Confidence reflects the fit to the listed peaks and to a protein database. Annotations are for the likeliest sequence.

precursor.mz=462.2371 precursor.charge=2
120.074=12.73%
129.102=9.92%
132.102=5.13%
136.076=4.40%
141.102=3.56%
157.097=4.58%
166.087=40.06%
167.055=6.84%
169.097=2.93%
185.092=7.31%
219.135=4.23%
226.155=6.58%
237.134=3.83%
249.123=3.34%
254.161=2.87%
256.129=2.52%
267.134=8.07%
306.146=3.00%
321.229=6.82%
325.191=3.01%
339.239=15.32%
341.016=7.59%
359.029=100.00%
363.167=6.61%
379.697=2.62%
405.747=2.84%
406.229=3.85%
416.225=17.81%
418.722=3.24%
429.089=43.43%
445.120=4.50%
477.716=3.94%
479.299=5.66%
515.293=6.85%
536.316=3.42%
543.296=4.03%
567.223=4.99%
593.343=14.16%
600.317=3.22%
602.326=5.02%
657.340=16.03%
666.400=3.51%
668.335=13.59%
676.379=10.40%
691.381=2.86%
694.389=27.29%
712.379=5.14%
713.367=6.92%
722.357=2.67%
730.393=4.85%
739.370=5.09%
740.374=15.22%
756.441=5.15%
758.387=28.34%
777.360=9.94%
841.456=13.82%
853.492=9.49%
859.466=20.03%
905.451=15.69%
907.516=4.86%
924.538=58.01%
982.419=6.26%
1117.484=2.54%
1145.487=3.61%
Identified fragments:
166.087,y1+
267.134,y2+
226.155,b2+
339.239,b3+
543.296,b5+
600.317,b6+
657.340,b7+
758.387,b8+
379.697,b8++
249.123,y2-H2O+
306.146,y3-H2O+
363.167,y4-H2O+
567.223,y6-H2O+
777.360,y8-H2O+
321.229,b3-H2O+
479.299,b5-CH4SO+
536.316,b6-CH4SO+
593.343,b7-CH4SO+
694.389,b8-CH4SO+
740.374,b8-H2O+
730.393,a8+
First choice: KPIGM[Oxidation]GGTF (confidence 0.99)
Modifications: oxidation on M5
Calculated monoisotopic mass: 922.4582 Da
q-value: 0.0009
Protein: Ester hydrolase C11orf54 (C11orf54, Q9H0W9)
Measured neutral mass: 922.460 Da

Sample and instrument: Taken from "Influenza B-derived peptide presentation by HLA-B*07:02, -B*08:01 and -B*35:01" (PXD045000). The sample originates from Homo sapiens. Sample conditions: strain: C1R.B*07:02; material: B-lymphoblastoid cells; genotype: transfected with HLA-B*07:02; treatment: uninfected; extract: HLA class I peptides immunopurified with W6/32 antibody; fraction: pool 6. No digest: the peptides were measured without adding a protease. Acquisition was done on Q Exactive.